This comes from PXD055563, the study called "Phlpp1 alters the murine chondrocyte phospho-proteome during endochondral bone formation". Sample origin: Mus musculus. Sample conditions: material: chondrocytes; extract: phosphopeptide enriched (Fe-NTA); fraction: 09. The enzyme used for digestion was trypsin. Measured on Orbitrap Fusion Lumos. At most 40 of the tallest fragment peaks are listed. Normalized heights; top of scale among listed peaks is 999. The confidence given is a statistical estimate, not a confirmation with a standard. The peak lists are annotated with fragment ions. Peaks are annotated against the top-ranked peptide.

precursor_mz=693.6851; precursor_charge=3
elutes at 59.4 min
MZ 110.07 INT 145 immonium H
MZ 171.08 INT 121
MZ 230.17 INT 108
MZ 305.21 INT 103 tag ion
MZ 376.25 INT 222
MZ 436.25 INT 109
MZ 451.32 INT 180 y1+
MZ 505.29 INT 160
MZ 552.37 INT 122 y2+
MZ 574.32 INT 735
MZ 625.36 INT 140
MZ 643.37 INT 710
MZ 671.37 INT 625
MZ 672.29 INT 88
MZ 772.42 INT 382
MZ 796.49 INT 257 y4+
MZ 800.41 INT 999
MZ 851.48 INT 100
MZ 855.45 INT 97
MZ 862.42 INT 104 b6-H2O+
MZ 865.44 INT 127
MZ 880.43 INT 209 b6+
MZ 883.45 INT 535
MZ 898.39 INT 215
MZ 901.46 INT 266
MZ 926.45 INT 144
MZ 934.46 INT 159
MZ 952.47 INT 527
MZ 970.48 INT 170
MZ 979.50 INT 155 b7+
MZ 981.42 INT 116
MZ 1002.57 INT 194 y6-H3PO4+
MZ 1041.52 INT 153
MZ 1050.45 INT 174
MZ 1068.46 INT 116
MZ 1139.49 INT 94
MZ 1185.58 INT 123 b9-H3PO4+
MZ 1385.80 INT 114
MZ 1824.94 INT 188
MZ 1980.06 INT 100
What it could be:
1) [+304.2071]-SANDSTVHS[+79.9663]PFTK[+304.2071] (90%)
Elemental formula: C75[13C]14H142N19[15N]4O31P
Precursor error: +0.2 ppm
Matched intensity: 17%
Cleavages seen: 5 of 12
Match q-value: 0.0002
Measured neutral mass: 2078.033 Da
Stretches of unproven order: S1-T6, H8-S9, P10-F11